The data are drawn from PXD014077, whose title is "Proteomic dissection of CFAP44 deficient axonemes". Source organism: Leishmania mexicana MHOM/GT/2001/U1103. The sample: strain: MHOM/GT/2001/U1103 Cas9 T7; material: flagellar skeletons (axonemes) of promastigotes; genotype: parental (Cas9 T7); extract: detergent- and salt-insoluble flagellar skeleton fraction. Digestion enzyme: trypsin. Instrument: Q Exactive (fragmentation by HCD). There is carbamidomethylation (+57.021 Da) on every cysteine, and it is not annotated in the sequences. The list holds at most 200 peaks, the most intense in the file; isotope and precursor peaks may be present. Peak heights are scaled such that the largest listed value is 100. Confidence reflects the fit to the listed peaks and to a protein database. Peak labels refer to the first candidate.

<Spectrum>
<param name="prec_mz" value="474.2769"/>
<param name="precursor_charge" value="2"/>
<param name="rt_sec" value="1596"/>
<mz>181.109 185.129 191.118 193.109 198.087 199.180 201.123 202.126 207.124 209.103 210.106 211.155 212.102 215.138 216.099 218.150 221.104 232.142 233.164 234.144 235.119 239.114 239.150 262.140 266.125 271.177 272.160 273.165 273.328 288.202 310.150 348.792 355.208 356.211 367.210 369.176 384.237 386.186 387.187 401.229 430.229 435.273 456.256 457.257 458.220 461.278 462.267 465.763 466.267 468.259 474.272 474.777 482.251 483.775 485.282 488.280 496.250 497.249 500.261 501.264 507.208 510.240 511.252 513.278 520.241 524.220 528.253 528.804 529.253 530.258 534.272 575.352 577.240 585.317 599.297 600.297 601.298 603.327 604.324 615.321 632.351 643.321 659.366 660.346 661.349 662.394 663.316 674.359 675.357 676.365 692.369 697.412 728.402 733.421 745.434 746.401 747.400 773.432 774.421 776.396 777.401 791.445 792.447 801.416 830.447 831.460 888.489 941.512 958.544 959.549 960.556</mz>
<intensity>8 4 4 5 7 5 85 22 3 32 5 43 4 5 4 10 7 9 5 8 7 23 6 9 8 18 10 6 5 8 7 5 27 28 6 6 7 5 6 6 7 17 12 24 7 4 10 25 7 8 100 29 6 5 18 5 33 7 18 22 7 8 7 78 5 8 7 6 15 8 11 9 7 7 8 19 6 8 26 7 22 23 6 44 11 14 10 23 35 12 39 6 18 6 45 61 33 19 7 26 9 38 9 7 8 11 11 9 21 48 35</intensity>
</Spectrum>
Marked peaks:
288.202	y2
435.273	y3
692.369	y5
791.445	y6
384.237	b3
513.278	b4
660.346	b5
773.432	b6
271.177	y2-NH3
674.359	y5-H2O
675.357	y5-NH3
774.421	y6-NH3
239.150	b2-NH3
367.210	b3-NH3
496.250	b4-NH3
643.321	b5-NH3
485.282	a4
632.351	a5
745.434	a6
465.763	precursor-NH3++
474.272	precursor++
466.267	precursor-NH3++ isotope
474.777	precursor++ isotope
497.249	b4-NH3 isotope
661.349	b5 isotope
676.365	y5-NH3 isotope
792.447	y6 isotope
ID: RVQEFLR
Conf.: 0.99
Elemental formula: C42H70N14O11; Bond coverage: 6 of 6; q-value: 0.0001; Precursor neutral mass: 946.539 Da